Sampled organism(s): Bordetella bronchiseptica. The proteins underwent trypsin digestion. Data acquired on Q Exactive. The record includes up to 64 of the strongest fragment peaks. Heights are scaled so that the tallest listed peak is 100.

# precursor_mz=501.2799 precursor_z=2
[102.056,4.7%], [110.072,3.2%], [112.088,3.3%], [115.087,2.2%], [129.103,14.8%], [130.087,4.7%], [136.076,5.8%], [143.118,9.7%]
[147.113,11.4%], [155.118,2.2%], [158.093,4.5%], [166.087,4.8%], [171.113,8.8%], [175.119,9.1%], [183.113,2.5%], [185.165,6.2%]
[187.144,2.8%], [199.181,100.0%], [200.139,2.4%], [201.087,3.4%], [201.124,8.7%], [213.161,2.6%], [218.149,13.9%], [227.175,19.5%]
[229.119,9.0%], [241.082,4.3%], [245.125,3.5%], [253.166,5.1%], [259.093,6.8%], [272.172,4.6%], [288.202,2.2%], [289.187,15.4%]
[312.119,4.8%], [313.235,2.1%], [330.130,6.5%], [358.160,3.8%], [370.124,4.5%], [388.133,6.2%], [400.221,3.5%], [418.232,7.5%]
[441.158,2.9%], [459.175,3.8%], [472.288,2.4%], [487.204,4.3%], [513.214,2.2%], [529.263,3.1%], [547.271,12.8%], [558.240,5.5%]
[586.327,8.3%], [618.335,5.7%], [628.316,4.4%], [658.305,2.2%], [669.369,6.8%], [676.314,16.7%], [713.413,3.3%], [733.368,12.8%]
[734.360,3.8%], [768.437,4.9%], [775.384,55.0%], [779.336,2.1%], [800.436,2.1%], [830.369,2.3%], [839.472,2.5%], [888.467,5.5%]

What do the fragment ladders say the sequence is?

Precursor m/z 501.2799 at 2+ works out to 1000.545 Da neutral mass.

y ladder as read from the C-terminus, with water plus a proton (19.018) as the base:
y1 147.113: +128.095 = K
y2 218.149: +71.036 = A
y3 289.187: +71.038 = A
y4 418.232: +129.045 = E
y5 547.271: +129.039 = E
y6 676.314: +129.043 = E
y7 775.384: +99.070 = V
y8 888.467: +113.083 = L/I
Interval from the last y ion to the full peptide (MH+): 113.09 = L/I

The peptide comes out as LIVEEEAAK, calculated mass 1000.544 Da. The ladders do not distinguish L from I.

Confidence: confident
Fragment annotation: 102.056 = Imm-E, 129.103 = y1-H2O, 130.087 = y1-NH3, 147.113 = y1, 185.165 = int IV-CO, 199.181 = a2, 200.139 = y2-H2O, 201.087 = int EA, 201.124 = y2-NH3, 213.161 = int IV, 218.149 = y2, 227.175 = b2, 229.119 = int VE, 241.082 = int EE-H2O, 259.093 = int EE, 289.187 = y3, 312.119 = int EEA-H2O, 330.130 = int EEA, 358.160 = int VEE, 370.124 = int EEE-H2O, 388.133 = int EEE, 400.221 = y4-H2O, 418.232 = y4, 459.175 = int EEEA, 487.204 = int VEEE, 529.263 = y5-H2O, 547.271 = y5, 658.305 = y6-H2O, 676.314 = y6, 775.384 = y7, 888.467 = y8